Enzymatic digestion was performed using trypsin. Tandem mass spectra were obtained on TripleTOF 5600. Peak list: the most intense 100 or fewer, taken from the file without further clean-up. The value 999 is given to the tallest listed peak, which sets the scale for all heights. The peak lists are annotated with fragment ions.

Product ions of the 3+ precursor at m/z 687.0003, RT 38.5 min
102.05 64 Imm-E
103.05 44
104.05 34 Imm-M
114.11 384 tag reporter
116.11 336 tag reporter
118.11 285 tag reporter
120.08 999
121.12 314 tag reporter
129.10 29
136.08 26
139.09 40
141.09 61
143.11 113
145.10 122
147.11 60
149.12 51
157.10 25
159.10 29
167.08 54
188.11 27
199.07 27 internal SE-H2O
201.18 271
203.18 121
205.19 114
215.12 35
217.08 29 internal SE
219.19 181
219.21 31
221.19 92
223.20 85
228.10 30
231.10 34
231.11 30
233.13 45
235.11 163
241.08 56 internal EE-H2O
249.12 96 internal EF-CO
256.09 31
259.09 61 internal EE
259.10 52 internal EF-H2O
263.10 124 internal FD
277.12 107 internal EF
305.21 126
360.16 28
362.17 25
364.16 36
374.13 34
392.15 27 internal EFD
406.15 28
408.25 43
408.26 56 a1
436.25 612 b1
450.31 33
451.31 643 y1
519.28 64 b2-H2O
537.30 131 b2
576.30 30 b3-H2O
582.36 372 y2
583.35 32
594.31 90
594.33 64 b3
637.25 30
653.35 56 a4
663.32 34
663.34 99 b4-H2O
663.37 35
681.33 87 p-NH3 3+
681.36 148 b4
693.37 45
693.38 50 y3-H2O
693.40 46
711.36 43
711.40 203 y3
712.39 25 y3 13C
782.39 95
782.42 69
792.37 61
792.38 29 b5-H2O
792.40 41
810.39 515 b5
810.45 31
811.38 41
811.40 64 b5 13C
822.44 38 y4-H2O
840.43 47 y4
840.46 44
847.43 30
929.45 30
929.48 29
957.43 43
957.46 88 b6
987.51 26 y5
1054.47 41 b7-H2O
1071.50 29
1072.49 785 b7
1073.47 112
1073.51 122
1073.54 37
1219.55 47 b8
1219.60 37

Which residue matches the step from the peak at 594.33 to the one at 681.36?
Difference 87.03, in line with serine (S) (residue mass 87.03).

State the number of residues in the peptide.
Residues: 12.

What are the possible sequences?
- (+304.21)-MTGSEFDFEEMK(+304.21): 99%

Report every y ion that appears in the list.
y1, y2, y3, y4 and y5.